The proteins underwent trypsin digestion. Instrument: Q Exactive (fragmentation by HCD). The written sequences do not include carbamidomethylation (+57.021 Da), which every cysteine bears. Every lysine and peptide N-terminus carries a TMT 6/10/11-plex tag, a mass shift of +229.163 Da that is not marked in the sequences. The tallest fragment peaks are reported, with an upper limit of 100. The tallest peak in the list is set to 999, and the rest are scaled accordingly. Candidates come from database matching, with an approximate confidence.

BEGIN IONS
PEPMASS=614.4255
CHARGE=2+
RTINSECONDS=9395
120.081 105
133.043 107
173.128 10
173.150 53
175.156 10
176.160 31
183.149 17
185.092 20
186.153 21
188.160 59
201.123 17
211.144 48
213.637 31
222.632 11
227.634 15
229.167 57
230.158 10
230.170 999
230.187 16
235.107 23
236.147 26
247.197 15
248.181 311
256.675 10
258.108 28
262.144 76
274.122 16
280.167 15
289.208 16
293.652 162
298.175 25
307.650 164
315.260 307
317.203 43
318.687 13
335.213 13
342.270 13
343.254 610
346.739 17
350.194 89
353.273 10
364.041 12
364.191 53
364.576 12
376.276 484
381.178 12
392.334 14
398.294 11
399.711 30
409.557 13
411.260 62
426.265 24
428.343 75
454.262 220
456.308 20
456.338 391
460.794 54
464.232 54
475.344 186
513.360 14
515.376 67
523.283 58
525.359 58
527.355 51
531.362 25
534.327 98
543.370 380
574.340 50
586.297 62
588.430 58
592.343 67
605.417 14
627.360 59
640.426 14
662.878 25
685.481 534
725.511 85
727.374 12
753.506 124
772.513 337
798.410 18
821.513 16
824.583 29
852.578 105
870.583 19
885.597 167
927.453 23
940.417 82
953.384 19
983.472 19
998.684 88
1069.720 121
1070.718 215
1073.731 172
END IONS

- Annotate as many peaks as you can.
  376.276 -> y1, 475.344 -> y2, 588.430 -> y3, 685.481 -> y4, 772.513 -> y5, 885.597 -> y6, 343.254 -> b1, 456.338 -> b2, 543.370 -> b3, 640.426 -> b4, 753.506 -> b5, 852.578 -> b6, 525.359 -> b3-H2O, 315.260 -> a1, 428.343 -> a2, 515.376 -> a3, 725.511 -> a5, 824.583 -> a6, 605.417 -> parent-H2O(2+), 173.128 -> internal-LS-CO, 183.149 -> internal-PL-CO, 185.092 -> internal-SP, 201.123 -> internal-LS, 211.144 -> internal-PL, 280.167 -> internal-LSP-H2O, 298.175 -> internal-LSP, 411.260 -> internal-LSPL, 230.170 -> intact tag

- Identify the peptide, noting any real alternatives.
  LLSPLVK, fairly confident, 85%; alternatively ILSPLVK, doubtful, 10%